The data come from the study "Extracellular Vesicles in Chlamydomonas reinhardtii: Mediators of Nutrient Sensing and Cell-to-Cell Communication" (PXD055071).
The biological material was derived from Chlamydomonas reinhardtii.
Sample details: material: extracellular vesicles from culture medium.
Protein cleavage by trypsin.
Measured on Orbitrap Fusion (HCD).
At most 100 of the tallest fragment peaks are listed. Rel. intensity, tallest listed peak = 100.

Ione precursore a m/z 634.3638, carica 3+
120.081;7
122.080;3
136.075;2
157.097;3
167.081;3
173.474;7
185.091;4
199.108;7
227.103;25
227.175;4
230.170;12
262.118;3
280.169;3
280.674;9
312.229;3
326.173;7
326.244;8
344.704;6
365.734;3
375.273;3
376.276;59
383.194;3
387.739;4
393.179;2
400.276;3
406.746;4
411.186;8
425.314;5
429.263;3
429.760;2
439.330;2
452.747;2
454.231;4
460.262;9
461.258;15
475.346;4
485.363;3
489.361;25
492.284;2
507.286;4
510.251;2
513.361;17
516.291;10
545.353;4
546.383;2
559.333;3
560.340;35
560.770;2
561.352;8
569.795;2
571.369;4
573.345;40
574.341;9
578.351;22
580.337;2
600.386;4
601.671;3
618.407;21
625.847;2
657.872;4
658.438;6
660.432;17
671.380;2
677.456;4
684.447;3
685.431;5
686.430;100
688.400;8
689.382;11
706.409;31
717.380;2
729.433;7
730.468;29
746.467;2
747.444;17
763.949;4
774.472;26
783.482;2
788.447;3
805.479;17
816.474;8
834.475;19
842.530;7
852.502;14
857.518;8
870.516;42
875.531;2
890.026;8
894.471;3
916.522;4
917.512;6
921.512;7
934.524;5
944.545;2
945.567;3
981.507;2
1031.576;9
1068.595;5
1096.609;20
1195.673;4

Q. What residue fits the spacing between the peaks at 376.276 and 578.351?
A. A gap of 202.075 fits tryptophan (W) with oxidation, residue mass 202.074.

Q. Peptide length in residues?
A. Its length is 12 residues.

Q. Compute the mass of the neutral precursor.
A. The m/z less the proton mass (1.00728), all multiplied by 3, is 1900.070 Da.

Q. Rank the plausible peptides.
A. (+229.16)-TELLPSPEVQW(+15.99)K(+229.16)
Assignment confidence: probable, 90%

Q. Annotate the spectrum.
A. y1 at 376.276, y2 at 578.351, y3 at 706.409, y4 at 805.479, y5 at 934.524, y6 at 1031.576, y6²⁺ at 516.291, b2 at 460.262, b3 at 573.345, b4 at 686.430, b5 at 783.482, b6 at 870.516, b8 at 1096.609, b9 at 1195.673, y2-H2O at 560.340, y3-H2O at 688.400, y3-NH3 at 689.382, y4-NH3 at 788.447, y6-H2O²⁺ at 507.286, b6-H2O at 852.502, a3 at 545.353, a4 at 658.438, int(PS-CO) at 157.097, int(PS-H2O) at 167.081, int(PS) at 185.091, int(PE-CO) at 199.108, int(PE) at 227.103, int(LL) at 227.175, int(PEV) at 326.173, int(PSPE) at 411.186, int(PEVQ) at 454.231, cleaved tag at 230.170